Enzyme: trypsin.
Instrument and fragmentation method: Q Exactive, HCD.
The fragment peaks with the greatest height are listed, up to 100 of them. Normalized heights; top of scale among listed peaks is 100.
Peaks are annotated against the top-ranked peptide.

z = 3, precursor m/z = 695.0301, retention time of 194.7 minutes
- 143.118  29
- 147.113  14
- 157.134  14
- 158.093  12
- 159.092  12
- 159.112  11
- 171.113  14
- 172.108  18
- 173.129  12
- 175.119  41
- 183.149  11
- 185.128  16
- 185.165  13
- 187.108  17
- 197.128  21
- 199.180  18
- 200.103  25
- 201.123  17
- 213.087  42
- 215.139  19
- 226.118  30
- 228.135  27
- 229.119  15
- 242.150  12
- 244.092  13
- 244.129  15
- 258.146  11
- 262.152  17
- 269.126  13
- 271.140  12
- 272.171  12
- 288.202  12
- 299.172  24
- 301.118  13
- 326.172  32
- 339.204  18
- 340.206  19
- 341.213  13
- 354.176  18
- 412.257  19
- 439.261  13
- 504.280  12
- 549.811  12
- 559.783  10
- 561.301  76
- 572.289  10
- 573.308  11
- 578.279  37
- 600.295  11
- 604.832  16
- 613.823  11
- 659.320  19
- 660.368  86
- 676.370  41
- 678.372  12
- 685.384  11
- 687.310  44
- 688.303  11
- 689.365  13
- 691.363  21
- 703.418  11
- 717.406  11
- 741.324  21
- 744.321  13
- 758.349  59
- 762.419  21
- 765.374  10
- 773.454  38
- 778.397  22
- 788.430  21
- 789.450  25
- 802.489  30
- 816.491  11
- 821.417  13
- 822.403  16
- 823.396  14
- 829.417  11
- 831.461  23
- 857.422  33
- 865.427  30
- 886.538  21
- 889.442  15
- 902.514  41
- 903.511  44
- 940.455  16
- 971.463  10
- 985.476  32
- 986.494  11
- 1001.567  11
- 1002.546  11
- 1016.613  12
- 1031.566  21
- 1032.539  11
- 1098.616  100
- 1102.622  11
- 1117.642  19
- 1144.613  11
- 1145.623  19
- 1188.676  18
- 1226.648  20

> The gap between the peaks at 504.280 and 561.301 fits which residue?
The residue mass of glycine (G) is 57.021, which matches the gap of 57.021.

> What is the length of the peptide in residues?
Number of residues: 19.

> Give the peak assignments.
175.119 -> y1, 262.152 -> y2, 504.280 -> y4, 561.301 -> y5, 660.368 -> y6, 773.454 -> y7, 886.538 -> y8, 1001.567 -> y9, 1098.616 -> y10, 549.811 -> y10++, 171.113 -> b1, 228.135 -> b2, 299.172 -> b3, 412.257 -> b4, 572.289 -> b5, 687.310 -> b6, 758.349 -> b7, 857.422 -> b8, 985.476 -> b9, 158.093 -> y1-NH3, 244.129 -> y4-NH3++, 604.832 -> y11-H2O++, 143.118 -> a1, 659.320 -> a6, 689.365 -> p-NH3+++, 242.150 -> internal-GAI, 326.172 -> internal-PDL

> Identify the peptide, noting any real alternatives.
(cam)-LGAIC(cam)DAVQPDLIVGIESR
Probability correct: 85%
Also possible: none of these - 15%

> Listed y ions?
y1, y2, y4, y5, y6, y7, y8, y9 and y10.

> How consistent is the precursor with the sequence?
Calculated m/z 695.0333 implies an error of -4.5 ppm.

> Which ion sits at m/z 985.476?
Peak m/z 985.476 -> b9: the first 9 residues (LGAICDAVQ), charge 1+.